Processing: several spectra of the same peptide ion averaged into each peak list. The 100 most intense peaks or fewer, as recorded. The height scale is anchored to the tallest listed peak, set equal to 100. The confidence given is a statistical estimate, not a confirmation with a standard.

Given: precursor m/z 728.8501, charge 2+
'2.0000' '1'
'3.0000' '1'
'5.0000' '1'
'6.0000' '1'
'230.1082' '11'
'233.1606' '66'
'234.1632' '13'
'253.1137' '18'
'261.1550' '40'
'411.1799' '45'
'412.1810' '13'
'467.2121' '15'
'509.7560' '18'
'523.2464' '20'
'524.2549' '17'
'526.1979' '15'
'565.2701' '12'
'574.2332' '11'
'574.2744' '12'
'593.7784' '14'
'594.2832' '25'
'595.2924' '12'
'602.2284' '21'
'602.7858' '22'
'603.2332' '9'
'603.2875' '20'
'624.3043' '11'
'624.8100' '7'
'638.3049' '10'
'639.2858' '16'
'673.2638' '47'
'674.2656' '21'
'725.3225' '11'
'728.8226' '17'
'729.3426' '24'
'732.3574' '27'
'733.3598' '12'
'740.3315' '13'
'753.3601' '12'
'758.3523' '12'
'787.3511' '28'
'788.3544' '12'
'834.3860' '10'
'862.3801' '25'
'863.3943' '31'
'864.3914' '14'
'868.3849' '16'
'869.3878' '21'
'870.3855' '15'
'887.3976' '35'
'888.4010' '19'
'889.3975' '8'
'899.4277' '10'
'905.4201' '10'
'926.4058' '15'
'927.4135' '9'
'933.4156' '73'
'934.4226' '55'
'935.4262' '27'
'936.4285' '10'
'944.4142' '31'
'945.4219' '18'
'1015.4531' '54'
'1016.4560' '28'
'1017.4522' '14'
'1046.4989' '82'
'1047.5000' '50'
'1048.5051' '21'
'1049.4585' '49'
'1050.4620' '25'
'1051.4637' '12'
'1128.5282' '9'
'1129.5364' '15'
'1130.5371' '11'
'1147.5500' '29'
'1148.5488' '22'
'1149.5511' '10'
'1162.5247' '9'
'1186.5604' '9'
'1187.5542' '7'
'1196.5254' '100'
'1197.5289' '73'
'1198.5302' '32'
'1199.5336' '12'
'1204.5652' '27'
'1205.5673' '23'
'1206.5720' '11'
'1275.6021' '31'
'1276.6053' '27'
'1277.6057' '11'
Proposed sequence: FIFDAMHAITGAY (confidence 0.99)
Mods: none
Calculated mass: 1455.6857 Da
Intensity explained: 69%
Bond coverage: 11 of 12
Order not shown by the fragments: F1-I2
Marked peaks: 230.1082 is int. TGA, 233.1606 is a2, 234.1632 is a2 M+1, 253.1137 is y2, 261.1550 is b2, 411.1799 is y4, 412.1810 is y4 M+1, 467.2121 is b8 2+, 523.2464 is b4, 565.2701 is b10-H2O 2+, 574.2744 is b10 2+, 593.7784 is b11-H2O 2+, 594.2832 is b5, 595.2924 is b5 M+1, 602.7858 is b11 2+, 603.2875 is b11 2+ M+1, 638.3049 is b12 2+, 725.3225 is b6, 732.3574 is y7, 733.3598 is y7 M+1, 834.3860 is a7, 862.3801 is b7, 863.3943 is y8, 864.3914 is y8 M+1, 905.4201 is a8, 933.4156 is b8, 934.4226 is b8 M+1, 935.4262 is b8 M+2, 936.4285 is b8 M+3, 1046.4989 is b9, 1047.5000 is b9 M+1, 1048.5051 is b9 M+2, 1049.4585 is y10, 1050.4620 is y10 M+1, 1051.4637 is y10 M+2, 1129.5364 is b10-H2O, 1130.5371 is b10-H2O M+1, 1147.5500 is b10, 1148.5488 is b10 M+1, 1149.5511 is b10 M+2, 1186.5604 is b11-H2O, 1187.5542 is b11-H2O M+1, 1196.5254 is y11, 1197.5289 is y11 M+1, 1198.5302 is y11 M+2, 1199.5336 is y11 M+3, 1204.5652 is b11, 1205.5673 is b11 M+1, 1206.5720 is b11 M+2, 1275.6021 is b12, 1276.6053 is b12 M+1, 1277.6057 is b12 M+2

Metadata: Material from Zea mays was analysed. Fragmentation | CID.